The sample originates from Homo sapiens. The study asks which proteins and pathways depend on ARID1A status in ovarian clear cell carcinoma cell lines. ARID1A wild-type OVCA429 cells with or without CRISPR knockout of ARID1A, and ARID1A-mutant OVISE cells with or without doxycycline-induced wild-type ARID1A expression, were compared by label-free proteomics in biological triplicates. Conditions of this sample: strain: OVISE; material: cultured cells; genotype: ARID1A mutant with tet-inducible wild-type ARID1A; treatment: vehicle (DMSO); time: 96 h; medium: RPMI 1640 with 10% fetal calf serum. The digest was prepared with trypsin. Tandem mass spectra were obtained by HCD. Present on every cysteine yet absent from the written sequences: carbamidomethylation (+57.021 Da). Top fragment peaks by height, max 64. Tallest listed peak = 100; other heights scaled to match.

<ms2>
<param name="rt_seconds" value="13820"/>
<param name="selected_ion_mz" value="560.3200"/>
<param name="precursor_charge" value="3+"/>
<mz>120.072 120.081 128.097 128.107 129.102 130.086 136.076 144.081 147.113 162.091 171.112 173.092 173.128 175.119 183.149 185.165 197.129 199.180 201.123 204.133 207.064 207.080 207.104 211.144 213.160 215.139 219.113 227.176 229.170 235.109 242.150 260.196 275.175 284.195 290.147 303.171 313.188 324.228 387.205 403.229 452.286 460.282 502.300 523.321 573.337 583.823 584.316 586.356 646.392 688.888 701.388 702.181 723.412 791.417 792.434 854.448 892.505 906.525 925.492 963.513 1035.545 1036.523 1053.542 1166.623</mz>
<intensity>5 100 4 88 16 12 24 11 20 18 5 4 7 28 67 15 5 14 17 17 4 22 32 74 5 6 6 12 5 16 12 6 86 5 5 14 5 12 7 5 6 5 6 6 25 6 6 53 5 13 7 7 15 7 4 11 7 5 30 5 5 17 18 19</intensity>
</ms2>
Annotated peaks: 147.113 -> y1 +K, 204.133 -> y2 +G, 275.175 -> y3 +A, 586.356 -> y6 +PTL, 723.412 -> y7 +H, 854.448 -> y8 +M, 925.492 -> y9 +A, 1053.542 -> y10 +Q, 1166.623 -> y11 +I, 583.823 -> y11^2, 688.888 -> y13^2 +PL, 303.171 -> b2 +(+42.01)-LF, 129.102 -> y1-18, 130.086 -> y1-17, 1035.545 -> y10-18, 1036.523 -> y10-17, 128.107 -> a1, 183.149 -> internal PL-28, 197.129 -> internal TL-18, 199.180 -> internal LI-28, 211.144 -> internal PL, 215.139 -> internal TL, 227.176 -> internal LI, 242.150 -> internal IQ, 313.188 -> internal IQA, 324.228 -> internal PLI, 452.286 -> internal PLIQ, 523.321 -> internal PLIQA, 120.081 -> imm. F
Proposed peptide: (+42.01)-LFPLIQAMHPTLAGK
Confidence: confident
Modified residues: acetylation on the N-terminus | Elemental formula: C79H127N19O19S | Calculated mass: 1677.9276 Da | Mass error: +6.3 ppm | Matched intensity: 69% | Measured neutral mass: 1677.938 Da | Stretches of unproven order: L1-F2, P3-L4, P10-L12